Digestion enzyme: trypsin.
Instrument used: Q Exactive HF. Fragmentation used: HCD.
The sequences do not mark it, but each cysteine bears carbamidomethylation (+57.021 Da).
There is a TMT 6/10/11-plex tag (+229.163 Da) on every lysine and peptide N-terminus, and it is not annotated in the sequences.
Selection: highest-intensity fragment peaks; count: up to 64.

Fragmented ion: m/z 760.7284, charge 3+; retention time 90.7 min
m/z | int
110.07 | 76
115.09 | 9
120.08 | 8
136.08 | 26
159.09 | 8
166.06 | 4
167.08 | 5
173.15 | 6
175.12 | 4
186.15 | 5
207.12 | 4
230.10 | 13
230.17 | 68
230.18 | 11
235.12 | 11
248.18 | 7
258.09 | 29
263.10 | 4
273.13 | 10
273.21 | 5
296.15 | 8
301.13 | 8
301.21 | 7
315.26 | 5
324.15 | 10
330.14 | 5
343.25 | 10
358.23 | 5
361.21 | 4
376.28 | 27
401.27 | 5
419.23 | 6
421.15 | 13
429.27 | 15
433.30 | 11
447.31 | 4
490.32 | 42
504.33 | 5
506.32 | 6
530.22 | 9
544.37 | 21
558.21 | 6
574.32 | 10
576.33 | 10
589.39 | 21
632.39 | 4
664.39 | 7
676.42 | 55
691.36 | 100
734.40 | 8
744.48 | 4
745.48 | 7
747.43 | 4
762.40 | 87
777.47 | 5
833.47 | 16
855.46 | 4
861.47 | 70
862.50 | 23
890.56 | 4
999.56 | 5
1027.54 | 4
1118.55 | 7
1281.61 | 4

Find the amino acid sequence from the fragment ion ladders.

The precursor at m/z 760.7284, charge 3+, has a neutral mass of 2279.163 Da.

Reading from the C-terminal end, the y series starts at water plus a proton (19.018):
y1 376.28: +357.26 = K(+229.16)
y2 433.30: +57.02 = G
y3 490.32: +57.02 = G
y4 589.39: +99.07 = V
y5 676.42: +87.03 = S
y6 862.50: +186.08 = W
y7 999.56: +137.06 = H
MH+ minus the last y ion: 1280.61 = residues not identified by this step

Here is the b series, read from the N-terminus and starting from a proton (1.007):
b1 301.21: +300.20 = A with the terminal +229.16
b2 358.23: +57.02 = G
b3 429.27: +71.04 = A
b4 576.33: +147.06 = F
b5 691.36: +115.03 = D
b6 762.40: +71.04 = A
b7 861.47: +99.07 = V
b9 1118.55: +257.08 = a gap consistent with C(+57.02) + P
b10 1281.61: +163.06 = Y

So far the sequence reads AGAFDAV{257.08}YHWSVGGK, with masses in place of the unread parts.

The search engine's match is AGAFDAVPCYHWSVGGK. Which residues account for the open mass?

PC[+57.0215] weighs 257.083, for the gap of 257.08.
The whole peptide comes to 2279.156 Da, against 2279.163 measured.

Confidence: confident, 99%
Assigned peaks: {"b5": 691.36, "b6": 762.40, "immonium H": 110.07, "b7": 861.47, "whole tag": 230.17, "y5": 676.42, "y3": 490.32, "int(PC)": 258.09, "y1": 376.28, "immonium Y": 136.08, "y6": 862.50, "y4": 589.39, "a7": 833.47, "b3": 429.27, "int(PCY)": 421.15, "int(PC-CO)": 230.10, "y2": 433.30, "b4": 576.33, "int(YH-CO)": 273.13, "int(HW)": 324.15, "a6": 734.40, "immonium W": 159.09, "int(HW-CO)": 296.15, "immonium F": 120.08, "int(YH)": 301.13, "b9": 1118.55, "b1": 301.21, "int(PCYH)": 558.21, "y7": 999.56, "b2": 358.23, "a3": 401.27, "a1": 273.21, "int(FD)": 263.10, "b10": 1281.61}